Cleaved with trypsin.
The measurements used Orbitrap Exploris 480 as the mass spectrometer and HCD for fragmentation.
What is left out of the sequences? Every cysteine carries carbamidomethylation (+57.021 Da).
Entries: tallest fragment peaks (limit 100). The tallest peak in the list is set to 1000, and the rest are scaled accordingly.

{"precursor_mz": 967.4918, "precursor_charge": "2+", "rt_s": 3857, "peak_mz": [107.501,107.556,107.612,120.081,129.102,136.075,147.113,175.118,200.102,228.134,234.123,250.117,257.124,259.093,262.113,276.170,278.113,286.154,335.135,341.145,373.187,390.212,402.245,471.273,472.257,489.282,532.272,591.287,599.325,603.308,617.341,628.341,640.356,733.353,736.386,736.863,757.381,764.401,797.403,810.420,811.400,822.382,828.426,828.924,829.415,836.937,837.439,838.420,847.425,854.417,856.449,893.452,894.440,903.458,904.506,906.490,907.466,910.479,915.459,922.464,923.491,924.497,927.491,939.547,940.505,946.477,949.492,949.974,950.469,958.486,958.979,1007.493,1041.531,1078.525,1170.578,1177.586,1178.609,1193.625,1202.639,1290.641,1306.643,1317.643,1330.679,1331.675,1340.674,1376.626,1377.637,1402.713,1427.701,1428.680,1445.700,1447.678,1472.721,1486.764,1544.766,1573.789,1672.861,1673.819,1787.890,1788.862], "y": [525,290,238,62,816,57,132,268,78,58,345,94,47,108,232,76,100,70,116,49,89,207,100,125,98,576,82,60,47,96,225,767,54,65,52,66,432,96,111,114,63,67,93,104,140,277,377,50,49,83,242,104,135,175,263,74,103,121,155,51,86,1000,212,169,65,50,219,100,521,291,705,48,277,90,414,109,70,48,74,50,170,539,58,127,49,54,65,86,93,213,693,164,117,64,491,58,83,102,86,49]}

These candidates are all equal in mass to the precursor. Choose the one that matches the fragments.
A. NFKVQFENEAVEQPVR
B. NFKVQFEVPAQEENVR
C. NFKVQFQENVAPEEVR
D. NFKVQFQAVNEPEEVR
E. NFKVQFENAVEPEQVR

E

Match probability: 99%
Annotated peaks: 628.341 = y5, 958.979 = parent-17^2, 1445.700 = y12, 489.282 = b4, 1317.643 = y11, 1544.766 = y13, 757.381 = y6, 1170.578 = y10, 837.439 = y14^2 M+1, 234.123 = a2, 958.486 = parent-18^2, 1041.531 = y9, 836.937 = y14^2, 175.118 = y1, 856.449 = y7, 617.341 = b5, 1428.680 = y12-17, 927.491 = y8, 390.212 = b3, 1306.643 = b11, 471.273 = b4-18, 910.479 = y15^2, 1177.586 = b10, 828.924 = y14-17^2 M+1, 893.452 = b7, 402.245 = y3, 472.257 = b4-17, 764.401 = b6, 828.426 = y14-17^2, 1427.701 = y12-18, 1078.525 = b9, 373.187 = b3-17, 1672.861 = y14, 276.170 = int(FK), 822.382 = b14-17^2, 120.081 = Imm-F, 228.134 = int(VQ), 1007.493 = b8, 599.325 = b5-18